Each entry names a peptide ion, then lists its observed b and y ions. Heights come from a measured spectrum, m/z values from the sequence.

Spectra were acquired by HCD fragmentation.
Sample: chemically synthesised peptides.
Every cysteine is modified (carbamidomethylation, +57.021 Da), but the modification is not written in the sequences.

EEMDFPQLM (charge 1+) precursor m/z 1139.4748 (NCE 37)
(150.058,55) <y1>
(259.092,100) <b2>
(263.142,13) <y2>
(390.133,15) <b3>
(391.201,12) <y3>
(488.254,58) <y4>
(505.160,27) <b4>

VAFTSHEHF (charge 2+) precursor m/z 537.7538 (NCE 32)
(166.086,98) <y1>
(171.113,72) <b2>
(285.127,7) <y4²⁺>
(303.145,65) <y2>
(318.181,8) <b3>
(328.643,7) <y5²⁺>
(379.167,26) <y6²⁺>
(432.188,16) <y3>
(452.701,54) <y7²⁺>
(488.220,47) <y8²⁺>
(569.247,30) <y4>
(643.320,5) <b6>
(656.279,54) <y5>
(757.326,100) <y6>
(772.362,6) <b7>
(904.395,94) <y7>
(975.432,41) <y8>

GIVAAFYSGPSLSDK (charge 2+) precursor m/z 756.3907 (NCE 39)
(147.113,15) <y1>
(171.113,100) <b2>
(262.140,15) <y2>
(270.181,62) <b3>
(341.218,20) <b4>
(349.172,51) <y3>
(412.255,4) <b5>
(462.256,23) <y4>
(549.288,8) <y5>
(646.341,35) <y6>
(703.362,50) <y7>
(790.394,53) <y8>
(953.457,32) <y9>
(1100.526,16) <y10>
(1171.563,8) <y11>
(1242.600,7) <y12>

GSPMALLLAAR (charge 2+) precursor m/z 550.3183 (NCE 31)
(145.061,4) <b2>
(175.119,7) <y1>
(242.114,5) <b3>
(246.156,7) <y2>
(317.193,20) <y3>
(328.726,1) <y6²⁺>
(373.154,3) <b4>
(429.765,1) <y8²⁺>
(430.277,38) <y4>
(444.191,8) <b5>
(478.292,96) <y9²⁺>
(521.807,1) <y10²⁺>
(543.361,55) <y5>
(557.275,5) <b6>
(656.445,56) <y6>
(670.359,2) <b7>
(727.482,100) <y7>
(783.443,1) <b8>
(854.480,1) <b9>
(858.523,38) <y8>
(955.576,13) <y9>

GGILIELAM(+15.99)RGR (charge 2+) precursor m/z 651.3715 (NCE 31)
(175.119,55) <y1>
(228.134,100) <b3>
(232.140,20) <y2>
(341.218,91) <b4>
(360.203,33) <y6²⁺>
(424.724,8) <y7²⁺>
(454.302,22) <b5>
(481.266,7) <y8²⁺>
(537.808,9) <y9²⁺>
(583.345,30) <b6>
(719.398,8) <y6>
(848.441,11) <y7>
(961.525,10) <y8>

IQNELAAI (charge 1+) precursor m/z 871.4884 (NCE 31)
(203.139,7) <y2>
(242.150,73) <b2>
(356.193,45) <b3>
(485.235,100) <b4>
(598.320,16) <b5>
(669.357,16) <b6>
(740.394,15) <b7>

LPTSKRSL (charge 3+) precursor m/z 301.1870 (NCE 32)
(132.102,1) <y1>
(219.134,2) <y2>
(264.163,1) <b5²⁺>
(295.685,7) <y5²⁺>
(346.208,11) <y6²⁺>
(375.235,10) <y3>
(385.730,1) <b7²⁺>
(394.735,5) <y7²⁺>
(503.330,16) <y4>
(590.362,70) <y5>
(691.410,100) <y6>

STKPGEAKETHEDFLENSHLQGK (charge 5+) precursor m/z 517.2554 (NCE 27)
(147.113,28) <y1>
(189.087,26) <b2>
(204.134,27) <y2>
(291.672,18) <y5²⁺>
(332.193,14) <y3>
(335.188,18) <y6²⁺>
(389.532,36) <b11³⁺>
(392.209,23) <y7²⁺>
(432.546,57) <b12³⁺>
(445.277,32) <y4>
(456.730,27) <y8²⁺>
(464.740,19) <b9²⁺>
(470.888,83) <b13³⁺>
(513.272,100) <y9²⁺>
(518.583,23) <y13³⁺>
(519.911,17) <b14³⁺>
(552.266,38) <y14³⁺>
(583.794,59) <b11²⁺>
(586.807,41) <y10²⁺>
(595.280,60) <y15³⁺>
(600.299,78) <b6>
(637.978,29) <y16³⁺>
(644.320,65) <y11²⁺>
(708.841,30) <y12²⁺>
(756.029,31) <y20³⁺>
(779.363,20) <b14²⁺>
(900.426,20) <b16²⁺>
(912.453,24) <y8>

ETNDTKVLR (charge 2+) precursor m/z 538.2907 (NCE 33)
(175.119,100) <y1>
(231.098,13) <b2>
(288.203,28) <y2>
(308.711,13) <y5²⁺>
(366.224,8) <y6²⁺>
(387.271,47) <y3>
(423.246,32) <y7²⁺>
(473.769,41) <y8²⁺>
(515.366,35) <y4>
(616.414,50) <y5>
(731.441,32) <y6>
(845.484,54) <y7>

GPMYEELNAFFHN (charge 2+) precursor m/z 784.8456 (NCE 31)
(133.061,2) <y1>
(155.081,100) <b2>
(270.120,90) <y2>
(286.122,47) <b3>
(417.188,48) <y3>
(449.185,10) <b4>
(564.257,35) <y4>
(578.228,5) <b5>
(635.294,28) <y5>
(707.271,7) <b6>
(749.337,36) <y6>
(756.335,7) <y12²⁺>
(820.355,4) <b7>
(862.421,32) <y7>
(991.463,37) <y8>
(1005.435,4) <b9>
(1120.506,52) <y9>
(1152.503,2) <b10>
(1283.569,57) <y10>
(1414.610,20) <y11>

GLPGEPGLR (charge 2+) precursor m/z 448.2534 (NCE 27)
(171.113,3) <b2>
(175.119,1) <y1>
(221.642,1) <y4²⁺>
(268.166,1) <b3>
(288.203,1) <y2>
(325.187,1) <b4>
(345.224,1) <y3>
(363.201,100) <y7²⁺>
(419.743,1) <y8²⁺>
(442.277,13) <y4>
(454.230,1) <b5>
(551.282,1) <b6>
(571.320,3) <y5>
(628.341,10) <y6>
(725.394,14) <y7>